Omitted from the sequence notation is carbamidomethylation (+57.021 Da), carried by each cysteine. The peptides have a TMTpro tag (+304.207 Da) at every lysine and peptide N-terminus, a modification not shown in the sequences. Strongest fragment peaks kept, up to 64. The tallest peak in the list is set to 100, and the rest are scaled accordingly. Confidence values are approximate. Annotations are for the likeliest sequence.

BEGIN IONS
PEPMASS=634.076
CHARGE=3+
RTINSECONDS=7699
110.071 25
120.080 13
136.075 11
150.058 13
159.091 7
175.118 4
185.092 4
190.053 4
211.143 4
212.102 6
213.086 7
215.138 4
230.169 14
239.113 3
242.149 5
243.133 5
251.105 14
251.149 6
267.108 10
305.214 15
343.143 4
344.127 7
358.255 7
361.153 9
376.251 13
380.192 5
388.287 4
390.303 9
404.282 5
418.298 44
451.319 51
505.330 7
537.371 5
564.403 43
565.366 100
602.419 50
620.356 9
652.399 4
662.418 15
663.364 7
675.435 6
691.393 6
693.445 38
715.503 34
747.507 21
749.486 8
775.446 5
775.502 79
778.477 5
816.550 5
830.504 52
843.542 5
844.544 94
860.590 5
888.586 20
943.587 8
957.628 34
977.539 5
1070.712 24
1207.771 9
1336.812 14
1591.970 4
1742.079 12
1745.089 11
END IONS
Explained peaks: 451.319 [y1 +K], 564.403 [y2 +I], 693.445 [y3 +E], 830.504 [y4 +H], 943.587 [y5 +L], 376.251 [b1 +A], 602.419 [b3 +LL], 715.503 [b4 +L], 844.544 [b5 +E], 957.628 [b6 +I], 1070.712 [b7 +L], 1207.771 [b8 +H], 1336.812 [b9 +E], 675.435 [y3-H2O], 816.550 [a5], 215.138 [internal LE-CO], 239.113 [internal HE-CO], 243.133 [internal LE], 251.149 [internal LH], 267.108 [internal HE], 380.192 [internal LHE], 110.071 [imm(H)], 305.214 [cleaved tag]
Likeliest peptide: ALLLEILHEIK [high, 99%]
PTMs: only the fixed ones
Calculated mass: 1899.2054 Da
Intensity explained: 51%
Protein: ERO1-like protein alpha (Ero1a, Q8R180)
Protein positions: 338-348
Species: Mus musculus
Precursor neutral mass: 1899.206 Da
Order not fixed by the main ion series: none

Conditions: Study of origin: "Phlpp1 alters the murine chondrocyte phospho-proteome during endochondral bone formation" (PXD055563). The sample analysed here came from Mus musculus. Sample conditions: material: chondrocytes; extract: total protein (unenriched); fraction: 02. Proteins were subjected to digestion with trypsin. Run on Orbitrap Fusion Lumos.